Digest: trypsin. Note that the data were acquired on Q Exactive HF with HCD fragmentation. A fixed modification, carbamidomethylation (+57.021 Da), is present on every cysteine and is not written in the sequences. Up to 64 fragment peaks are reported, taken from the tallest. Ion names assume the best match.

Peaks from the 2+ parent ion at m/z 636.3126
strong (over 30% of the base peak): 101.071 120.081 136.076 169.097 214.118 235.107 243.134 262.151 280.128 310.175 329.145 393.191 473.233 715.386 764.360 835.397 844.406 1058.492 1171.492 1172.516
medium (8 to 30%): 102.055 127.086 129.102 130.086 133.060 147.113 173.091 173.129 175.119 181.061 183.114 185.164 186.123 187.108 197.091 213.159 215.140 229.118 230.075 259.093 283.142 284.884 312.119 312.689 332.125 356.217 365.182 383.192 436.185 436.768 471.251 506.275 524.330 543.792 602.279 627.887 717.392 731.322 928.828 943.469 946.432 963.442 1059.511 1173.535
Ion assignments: y1 at 147.113 | y2 at 310.175 | y3 at 473.233 | y4 at 602.279 | y5 at 731.322 | y6 at 844.406 | y7 at 943.469 | y8 at 1058.492 | b2 at 214.118 | b3 at 329.145 | y1-H2O at 129.102 | y1-NH3 at 130.086 | b2-NH3 at 197.091 | b3-NH3 at 312.119 | a2 at 186.123 | imm(E) at 102.055 | imm(Y) at 136.076
ID: VNDVLEEYYK, probability 99%
Modified residues: none
Formula: C58H86N12O20
Precursor mass error: +2.0 ppm
Bond coverage: 8 of 9
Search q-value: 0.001
Order taken from the database: V1-N2